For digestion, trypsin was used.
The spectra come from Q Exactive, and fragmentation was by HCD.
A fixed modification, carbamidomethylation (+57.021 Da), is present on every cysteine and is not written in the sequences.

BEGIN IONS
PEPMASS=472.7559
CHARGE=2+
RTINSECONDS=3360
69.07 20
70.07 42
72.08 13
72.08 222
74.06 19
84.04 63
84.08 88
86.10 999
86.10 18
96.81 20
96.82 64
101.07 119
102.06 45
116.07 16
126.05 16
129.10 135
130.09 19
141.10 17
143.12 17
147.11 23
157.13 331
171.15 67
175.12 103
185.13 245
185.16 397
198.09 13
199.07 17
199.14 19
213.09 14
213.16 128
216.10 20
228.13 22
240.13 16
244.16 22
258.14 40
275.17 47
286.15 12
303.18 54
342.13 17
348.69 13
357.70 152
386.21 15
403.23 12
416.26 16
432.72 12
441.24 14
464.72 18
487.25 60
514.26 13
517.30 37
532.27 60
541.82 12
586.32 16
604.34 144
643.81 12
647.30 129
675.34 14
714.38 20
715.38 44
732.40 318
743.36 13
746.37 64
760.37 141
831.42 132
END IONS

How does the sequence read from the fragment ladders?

The precursor at m/z 472.7559, charge 2+, has a neutral mass of 943.497 Da.

With water plus a proton (19.018) as the starting point, the y ladder from the C-terminus reads:
y1 147.11: +128.09 = K
y2 275.17: +128.06 = Q
y3 403.23: +128.06 = Q
y4 532.27: +129.04 = E
y5 647.30: +115.03 = D
y7 831.42: +184.12 = possibly A + L/I (order not shown)
Intact peptide (MH+) less the final y ion: 113.08 = L/I

These singly charged ions give only part of the sequence: L[gap 184.12]DEQQK. Each L may be isoleucine.

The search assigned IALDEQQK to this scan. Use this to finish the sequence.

184.12: AL, 184.121 by calculation
The peptide's calculated mass is 943.497 Da.

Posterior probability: 0.99
Annotation:
mz,ion
84.04,imm. E-H2O
84.08,imm. K-NH3
86.10,imm. L/I
101.07,imm. Q
102.06,imm. E
129.10,y1-H2O
130.09,y1-NH3
147.11,y1
157.13,a2
185.13,b2
258.14,y2-NH3
275.17,y2
386.21,y3-NH3
403.23,y3
514.26,y4-H2O
532.27,y4
647.30,y5
743.36,y6-NH3
831.42,y7